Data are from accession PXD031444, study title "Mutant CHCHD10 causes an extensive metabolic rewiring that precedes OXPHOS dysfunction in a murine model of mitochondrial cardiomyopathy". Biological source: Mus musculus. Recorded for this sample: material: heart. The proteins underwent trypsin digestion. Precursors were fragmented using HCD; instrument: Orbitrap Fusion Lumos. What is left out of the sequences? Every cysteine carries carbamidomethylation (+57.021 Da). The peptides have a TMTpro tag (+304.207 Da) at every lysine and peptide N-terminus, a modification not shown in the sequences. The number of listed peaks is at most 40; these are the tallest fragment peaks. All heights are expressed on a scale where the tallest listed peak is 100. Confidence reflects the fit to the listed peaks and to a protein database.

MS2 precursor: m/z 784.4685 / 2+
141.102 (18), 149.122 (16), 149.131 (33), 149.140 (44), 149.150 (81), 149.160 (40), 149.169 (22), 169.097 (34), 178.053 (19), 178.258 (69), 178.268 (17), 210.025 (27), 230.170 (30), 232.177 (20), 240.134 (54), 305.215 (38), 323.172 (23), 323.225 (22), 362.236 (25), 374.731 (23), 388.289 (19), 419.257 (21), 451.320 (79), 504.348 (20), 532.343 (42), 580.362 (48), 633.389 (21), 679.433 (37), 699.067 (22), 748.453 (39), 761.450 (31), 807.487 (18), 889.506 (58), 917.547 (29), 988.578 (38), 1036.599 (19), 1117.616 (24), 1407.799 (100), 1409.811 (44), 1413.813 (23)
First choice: GGLTQQVEK 99%
Monoisotopic mass: 1566.9227 Da
Bond coverage: 8 of 8
Order not fixed by the main ion series: none
Peak assignments: y1+ at 451.320, y2+ at 580.362, y3+ at 679.433, y4+ at 807.487, y6+ at 1036.599, b1+ at 362.236, b2+ at 419.257, b3+ at 532.343, b4+ at 633.389, b5+ at 761.450, b6+ at 889.506, b7+ at 988.578, b8+ at 1117.616, y5-H2O+ at 917.547, a3+ at 504.348, intact tag at 305.215